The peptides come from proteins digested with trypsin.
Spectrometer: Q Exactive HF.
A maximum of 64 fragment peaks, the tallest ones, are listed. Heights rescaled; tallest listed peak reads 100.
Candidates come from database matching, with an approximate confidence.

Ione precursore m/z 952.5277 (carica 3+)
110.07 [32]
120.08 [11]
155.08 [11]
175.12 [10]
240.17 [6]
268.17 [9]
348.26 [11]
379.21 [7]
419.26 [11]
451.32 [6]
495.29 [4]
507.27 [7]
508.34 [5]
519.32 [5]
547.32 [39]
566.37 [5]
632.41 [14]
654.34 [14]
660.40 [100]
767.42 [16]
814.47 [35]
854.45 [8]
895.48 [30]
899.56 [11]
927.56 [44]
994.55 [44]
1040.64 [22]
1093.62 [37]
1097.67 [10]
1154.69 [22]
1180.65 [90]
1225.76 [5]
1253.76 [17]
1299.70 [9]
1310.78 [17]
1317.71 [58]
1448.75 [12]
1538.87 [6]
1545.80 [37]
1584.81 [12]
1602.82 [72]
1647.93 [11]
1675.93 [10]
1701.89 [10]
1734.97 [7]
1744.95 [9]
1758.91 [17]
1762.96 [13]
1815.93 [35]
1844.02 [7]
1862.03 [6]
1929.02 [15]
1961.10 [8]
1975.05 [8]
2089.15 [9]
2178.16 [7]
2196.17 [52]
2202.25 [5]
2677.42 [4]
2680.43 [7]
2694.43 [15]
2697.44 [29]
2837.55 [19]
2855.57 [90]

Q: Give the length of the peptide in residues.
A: It has 24 residues.

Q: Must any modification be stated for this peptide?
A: Yes, modified as follows: a TMTpro tag on the N-terminus.

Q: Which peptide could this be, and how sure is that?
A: (tmtpro)-NQLPGLLGGVGPMHSVVQLFQGFR [99%]

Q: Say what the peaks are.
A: 175.12 y1, 379.21 y3, 507.27 y4, 654.34 y5, 767.42 y6, 895.48 y7, 994.55 y8, 1093.62 y9, 1180.65 y10, 1317.71 y11, 1448.75 y12, 1545.80 y13, 1602.82 y14, 1701.89 y15, 1758.91 y16, 1815.93 y17, 1929.02 y18, 2196.17 y21, 419.26 b1, 547.32 b2, 660.40 b3, 814.47 b5, 927.56 b6, 1040.64 b7, 1097.67 b8, 1154.69 b9, 1253.76 b10, 1310.78 b11, 1538.87 b13, 1675.93 b14, 1762.96 b15, 1862.03 b16, 1961.10 b17, 2089.15 b18, 2202.25 b19, 1299.70 y11-H2O, 1584.81 y14-H2O, 2178.16 y21-H2O, 1744.95 b15-H2O, 1844.02 b16-H2O, 519.32 a2, 632.41 a3, 899.56 a6, 1225.76 a10, 1647.93 a14, 1734.97 a15, 2855.57 precursor, 155.08 internal-PG, 268.17 internal-LPG, 495.29 internal-PGLLGG, 110.07 imm(H), 120.08 imm(F)

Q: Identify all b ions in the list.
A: b1, b2, b3, b5, b6, b7, b8, b9, b10, b11, b13, b14, b15, b16, b17, b18 and b19.

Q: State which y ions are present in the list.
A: y1, y3, y4, y5, y6, y7, y8, y9, y10, y11, y12, y13, y14, y15, y16, y17, y18 and y21.

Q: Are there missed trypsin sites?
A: Count: 0.

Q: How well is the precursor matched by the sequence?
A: theoretical_mz=952.5273; error=+0.4 ppm.